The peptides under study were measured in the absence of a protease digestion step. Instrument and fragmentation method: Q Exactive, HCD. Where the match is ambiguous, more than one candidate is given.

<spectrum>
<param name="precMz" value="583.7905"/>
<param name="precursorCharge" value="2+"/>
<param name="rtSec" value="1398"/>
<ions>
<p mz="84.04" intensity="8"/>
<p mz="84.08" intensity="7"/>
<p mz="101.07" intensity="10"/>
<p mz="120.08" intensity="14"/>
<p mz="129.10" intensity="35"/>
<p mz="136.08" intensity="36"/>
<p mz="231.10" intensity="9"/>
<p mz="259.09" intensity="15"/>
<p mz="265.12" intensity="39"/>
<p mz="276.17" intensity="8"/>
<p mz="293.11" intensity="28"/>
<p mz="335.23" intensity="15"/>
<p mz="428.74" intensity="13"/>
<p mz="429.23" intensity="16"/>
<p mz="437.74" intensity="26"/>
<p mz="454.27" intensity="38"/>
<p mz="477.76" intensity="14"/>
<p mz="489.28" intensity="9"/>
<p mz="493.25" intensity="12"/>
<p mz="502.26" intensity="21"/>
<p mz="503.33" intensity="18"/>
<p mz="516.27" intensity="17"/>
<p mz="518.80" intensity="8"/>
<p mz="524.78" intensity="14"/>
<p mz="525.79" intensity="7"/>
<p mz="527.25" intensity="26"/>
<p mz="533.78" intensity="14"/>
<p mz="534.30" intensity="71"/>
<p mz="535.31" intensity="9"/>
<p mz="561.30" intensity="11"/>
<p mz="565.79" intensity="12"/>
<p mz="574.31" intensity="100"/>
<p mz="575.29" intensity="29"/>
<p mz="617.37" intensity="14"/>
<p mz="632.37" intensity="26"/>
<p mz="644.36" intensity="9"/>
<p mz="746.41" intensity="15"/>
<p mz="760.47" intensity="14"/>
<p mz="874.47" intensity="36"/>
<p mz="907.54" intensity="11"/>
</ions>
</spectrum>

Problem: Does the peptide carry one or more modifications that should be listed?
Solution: The answer is no.

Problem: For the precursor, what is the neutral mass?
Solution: 1165.566 Da; that is (m/z − 1.00728) times 2.

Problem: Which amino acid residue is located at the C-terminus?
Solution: Leucine or isoleucine (L/I).

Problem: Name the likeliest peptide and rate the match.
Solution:
1) YEQEKRNSL - 90%

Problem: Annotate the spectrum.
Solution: 84.04 -> E-18 immonium, 84.08 -> K-17 immonium, 101.07 -> Q immonium, 136.08 -> Y immonium, 265.12 -> a2, 293.11 -> b2, 428.74 -> y7-18^2, 429.23 -> y7-17^2, 437.74 -> y7^2, 489.28 -> y4, 493.25 -> y8-18^2, 502.26 -> y8^2, 617.37 -> y5, 746.41 -> y6, 874.47 -> y7
Looks chimeric with: EEFKEKRTV [z=2] - 259.09 -> b2, 503.33 -> y4, 632.37 -> y5, 760.47 -> y6, 907.54 -> y7